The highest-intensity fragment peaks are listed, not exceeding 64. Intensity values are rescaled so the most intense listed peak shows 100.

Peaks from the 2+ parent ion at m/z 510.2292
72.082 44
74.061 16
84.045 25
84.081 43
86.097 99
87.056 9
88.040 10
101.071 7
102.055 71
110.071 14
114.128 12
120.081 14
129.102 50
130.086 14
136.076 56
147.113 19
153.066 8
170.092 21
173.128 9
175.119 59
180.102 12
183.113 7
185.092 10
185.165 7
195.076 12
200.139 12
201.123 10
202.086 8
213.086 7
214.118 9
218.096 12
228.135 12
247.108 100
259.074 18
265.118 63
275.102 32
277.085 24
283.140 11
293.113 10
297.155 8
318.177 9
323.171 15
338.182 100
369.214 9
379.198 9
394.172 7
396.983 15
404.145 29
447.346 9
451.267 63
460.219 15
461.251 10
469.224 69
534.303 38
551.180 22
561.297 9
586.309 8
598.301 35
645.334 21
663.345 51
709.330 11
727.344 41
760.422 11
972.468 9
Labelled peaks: 175.119 is y1; 338.182 is y2; 451.267 is y3; 598.301 is y4; 727.344 is y5; 293.113 is b2; 534.303 is y4-CH4SO; 663.345 is y5-CH4SO; 709.330 is y5-H2O; 275.102 is b2-H2O; 404.145 is b3-H2O; 551.180 is b4-H2O; 102.055 is a1; 265.118 is a2; 259.074 is EM(ox)-H2O internal; 277.085 is EM(ox) internal; 84.045 is imm E-H2O; 86.097 is imm L/I; 136.076 is imm Y
Best match: EYEM(ox)IYR
Chance of being right: 99%
Not ruled out: none in contention
Chemical formula: C45H66N10O15S
Calculated mass: 1018.4430 Da
Precursor mass error: +0.8 ppm
Intensity explained: 53%
Cleavages seen: 5 of 6
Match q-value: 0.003
Residues the ladder does not order: E1-Y2

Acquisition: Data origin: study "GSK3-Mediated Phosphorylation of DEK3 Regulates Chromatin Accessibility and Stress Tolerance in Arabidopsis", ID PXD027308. The sample was prepared from Arabidopsis thaliana. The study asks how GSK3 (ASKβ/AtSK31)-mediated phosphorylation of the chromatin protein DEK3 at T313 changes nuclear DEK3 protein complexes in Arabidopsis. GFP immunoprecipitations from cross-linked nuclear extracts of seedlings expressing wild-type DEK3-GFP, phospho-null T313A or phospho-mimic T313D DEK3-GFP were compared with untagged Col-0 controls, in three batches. The sample: material: seedling nuclei; time: 10 days old; genotype: DEK3 T313A-GFP (phospho-null); treatment: GFP immunoprecipitation; extract: anti-GFP pull-down of cross-linked nuclear extract. The peptides result from digestion with trypsin. Acquisition details: instrument Q Exactive, fragmentation HCD.